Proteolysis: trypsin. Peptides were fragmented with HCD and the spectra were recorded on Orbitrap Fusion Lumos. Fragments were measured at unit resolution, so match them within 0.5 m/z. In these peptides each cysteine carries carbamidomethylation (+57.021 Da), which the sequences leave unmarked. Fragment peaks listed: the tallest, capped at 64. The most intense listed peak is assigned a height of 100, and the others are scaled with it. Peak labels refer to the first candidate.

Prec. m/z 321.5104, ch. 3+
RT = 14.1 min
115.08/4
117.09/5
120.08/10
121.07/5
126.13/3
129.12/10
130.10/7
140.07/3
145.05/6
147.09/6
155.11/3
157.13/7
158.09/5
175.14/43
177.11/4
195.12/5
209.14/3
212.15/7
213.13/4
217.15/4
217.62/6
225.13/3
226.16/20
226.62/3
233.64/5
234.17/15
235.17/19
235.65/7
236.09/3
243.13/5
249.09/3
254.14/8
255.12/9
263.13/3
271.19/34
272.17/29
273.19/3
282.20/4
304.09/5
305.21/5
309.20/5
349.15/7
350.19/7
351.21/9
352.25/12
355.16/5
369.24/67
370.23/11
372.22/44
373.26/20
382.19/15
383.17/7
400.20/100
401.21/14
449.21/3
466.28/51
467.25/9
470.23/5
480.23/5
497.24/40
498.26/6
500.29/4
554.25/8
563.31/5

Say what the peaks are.
y1+ +R 175.14; y2+ +P 272.17; y3+ +P 369.24; y4+ +P 466.28; y5+ +P 563.31; y5++ 282.20; b2+ +RN 271.19; b3+ +E 400.20; b4+ +P 497.24; y2-NH3+ 255.12; y3-H2O+ 351.21; y3-NH3+ 352.25; b3-H2O+ 382.19; a1+ 129.12; a2+ 243.13; a3+ 372.22; y3+ 13C 370.23; b3+ 13C 401.21; y4+ 13C 467.25; b4+ 13C 498.26

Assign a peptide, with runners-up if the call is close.
RNEPPPPR (very strong, 99%)

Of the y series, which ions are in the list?
y1, y2, y3, y4 and y5.

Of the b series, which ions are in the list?
b2, b3 and b4.